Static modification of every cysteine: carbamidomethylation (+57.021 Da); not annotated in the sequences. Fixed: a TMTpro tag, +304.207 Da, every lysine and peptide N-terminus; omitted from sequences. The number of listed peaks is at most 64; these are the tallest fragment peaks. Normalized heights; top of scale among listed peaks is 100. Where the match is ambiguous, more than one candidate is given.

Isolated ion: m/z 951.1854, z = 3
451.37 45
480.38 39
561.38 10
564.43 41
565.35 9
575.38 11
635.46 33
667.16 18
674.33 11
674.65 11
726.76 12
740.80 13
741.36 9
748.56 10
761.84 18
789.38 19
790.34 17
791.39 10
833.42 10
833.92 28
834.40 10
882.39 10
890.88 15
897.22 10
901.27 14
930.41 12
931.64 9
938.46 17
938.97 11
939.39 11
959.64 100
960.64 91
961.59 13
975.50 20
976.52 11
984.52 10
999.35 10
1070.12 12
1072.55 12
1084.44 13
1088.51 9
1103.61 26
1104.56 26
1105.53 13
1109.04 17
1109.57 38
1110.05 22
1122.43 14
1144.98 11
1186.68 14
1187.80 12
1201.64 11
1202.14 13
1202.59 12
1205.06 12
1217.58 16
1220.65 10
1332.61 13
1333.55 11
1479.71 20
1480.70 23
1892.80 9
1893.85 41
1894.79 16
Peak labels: {"y1 +K": 451.37, "y2 +L": 564.43, "y3 +A": 635.46, "y4 +L": 748.56, "y6 +PN": 959.64, "y6^2": 480.38, "y8 +NI": 1186.68, "y13^2": 938.97, "b3 +GNV": 575.38, "b4 +V": 674.33, "b5 +D": 789.38, "b6 +W": 975.50, "b7 +Q": 1103.61, "b8 +N": 1217.58, "b9 +D": 1332.61, "b9^2": 667.16, "b10 +F": 1479.71, "b11^2 +W": 833.42, "b13 +NI": 1892.80, "b16^2 +PNL": 1109.04, "y2 isotope": 565.35, "b6 isotope": 976.52, "y8 isotope": 1187.80, "b9 isotope": 1333.55}
ID: GNVVDWQNDFWNIPNLALK (firm)
Theoretical neutral mass: 2850.5314 Da
Precursor error: +1.0 ppm
Cleavages seen: 14 of 18
Protein: Adhesion G-protein coupled receptor G6 (ADGRG6, Q86SQ4)
Protein positions: 331-349
Protein's organism: Homo sapiens
Precursor neutral mass: 2850.534 Da
Residues whose order the peaks leave open: G1-V3, N12-I13, P14-N15

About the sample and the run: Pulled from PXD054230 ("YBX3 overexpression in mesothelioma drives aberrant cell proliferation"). Sample species: Homo sapiens. The sample: material: cultured cells; mixed conditions: mesothelioma patient-derived cell lines 7T, 8T, 13T and healthy primary control cells. Proteins were subjected to digestion with trypsin. Fragmentation was carried out by CID, with Orbitrap Fusion Lumos as the instrument. Fragment m/z values are accurate only to about 0.5.